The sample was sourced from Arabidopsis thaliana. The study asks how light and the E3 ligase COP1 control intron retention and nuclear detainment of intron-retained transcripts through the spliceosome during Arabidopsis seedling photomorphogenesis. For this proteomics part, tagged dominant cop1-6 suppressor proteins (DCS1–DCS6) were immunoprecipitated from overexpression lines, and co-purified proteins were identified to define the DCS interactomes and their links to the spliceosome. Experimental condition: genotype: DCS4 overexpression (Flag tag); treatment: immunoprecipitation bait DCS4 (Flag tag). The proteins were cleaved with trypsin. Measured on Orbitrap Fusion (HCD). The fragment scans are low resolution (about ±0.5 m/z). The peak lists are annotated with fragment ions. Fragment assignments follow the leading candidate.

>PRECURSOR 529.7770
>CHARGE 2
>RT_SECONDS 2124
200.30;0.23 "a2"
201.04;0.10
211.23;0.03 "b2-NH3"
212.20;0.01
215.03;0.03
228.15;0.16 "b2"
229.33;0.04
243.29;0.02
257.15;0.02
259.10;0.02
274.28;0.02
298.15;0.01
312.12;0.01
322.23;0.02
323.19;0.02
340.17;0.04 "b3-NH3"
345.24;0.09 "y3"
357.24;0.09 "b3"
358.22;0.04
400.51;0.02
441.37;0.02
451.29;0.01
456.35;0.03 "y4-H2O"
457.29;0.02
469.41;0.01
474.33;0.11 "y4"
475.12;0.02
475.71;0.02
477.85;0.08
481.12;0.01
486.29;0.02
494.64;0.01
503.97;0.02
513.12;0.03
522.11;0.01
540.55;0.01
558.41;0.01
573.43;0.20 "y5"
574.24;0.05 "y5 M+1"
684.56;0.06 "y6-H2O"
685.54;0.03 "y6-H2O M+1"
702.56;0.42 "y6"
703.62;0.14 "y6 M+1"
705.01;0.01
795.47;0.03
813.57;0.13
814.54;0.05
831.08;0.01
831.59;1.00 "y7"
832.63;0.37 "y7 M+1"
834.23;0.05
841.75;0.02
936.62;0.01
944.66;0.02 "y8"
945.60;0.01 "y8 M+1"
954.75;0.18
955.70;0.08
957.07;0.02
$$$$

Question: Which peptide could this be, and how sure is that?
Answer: NLEEVEAVR
Reliability: very strong
Next best: none close

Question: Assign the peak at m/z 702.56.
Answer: m/z 702.56 is y6: the last 6 residues (EVEAVR), charge 1+.